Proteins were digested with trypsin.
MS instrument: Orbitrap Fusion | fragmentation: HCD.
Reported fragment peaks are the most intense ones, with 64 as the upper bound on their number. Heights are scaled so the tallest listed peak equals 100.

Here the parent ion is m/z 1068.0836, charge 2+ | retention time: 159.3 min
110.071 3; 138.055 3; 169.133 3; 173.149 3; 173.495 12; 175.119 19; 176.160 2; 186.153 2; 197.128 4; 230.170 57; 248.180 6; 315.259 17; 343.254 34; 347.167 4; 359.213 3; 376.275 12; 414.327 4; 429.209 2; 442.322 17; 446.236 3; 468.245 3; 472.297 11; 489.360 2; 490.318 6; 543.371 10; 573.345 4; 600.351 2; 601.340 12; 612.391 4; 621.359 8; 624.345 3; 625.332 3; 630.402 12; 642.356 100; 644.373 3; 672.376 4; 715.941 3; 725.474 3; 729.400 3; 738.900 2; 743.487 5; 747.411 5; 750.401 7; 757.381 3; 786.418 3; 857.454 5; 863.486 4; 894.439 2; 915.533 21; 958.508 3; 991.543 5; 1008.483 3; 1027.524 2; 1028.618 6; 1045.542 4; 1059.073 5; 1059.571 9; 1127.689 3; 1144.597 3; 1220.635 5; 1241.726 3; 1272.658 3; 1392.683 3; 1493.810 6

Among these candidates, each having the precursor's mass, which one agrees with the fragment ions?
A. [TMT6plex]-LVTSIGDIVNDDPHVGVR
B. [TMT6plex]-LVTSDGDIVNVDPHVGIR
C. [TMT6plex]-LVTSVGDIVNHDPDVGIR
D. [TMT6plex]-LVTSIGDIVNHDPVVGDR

The answer is D, [TMT6plex]-LVTSIGDIVNHDPVVGDR. For the b and y ions, the match counts are 14 for A, 5 for B, 5 for C and 20 for D.

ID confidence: almost certain
Ions assigned: 110.071 = immonium H | 169.133 = int PV-CO | 175.119 = y1 | 197.128 = int PV | 230.170 = intact tag | 315.259 = a1 | 343.254 = b1 | 347.167 = y3 | 414.327 = a2 | 429.209 = y4-NH3 | 442.322 = b2 | 446.236 = y4 | 468.245 = int PVVGD | 543.371 = b3 | 612.391 = b4-H2O | 624.345 = y6-H2O | 625.332 = y6-NH3 | 630.402 = b4 | 642.356 = y6 | 725.474 = b5-H2O | 738.900 = b12-NH3(2+) | 743.487 = b5 | 747.411 = b12(2+) | 757.381 = y7 | 894.439 = y8 | 915.533 = b7 | 1008.483 = y9 | 1028.618 = b8 | 1059.073 = parent-H2O(2+) | 1059.571 = parent-NH3(2+) | 1127.689 = b9 | 1220.635 = y11 | 1241.726 = b10 | 1392.683 = y13 | 1493.810 = b12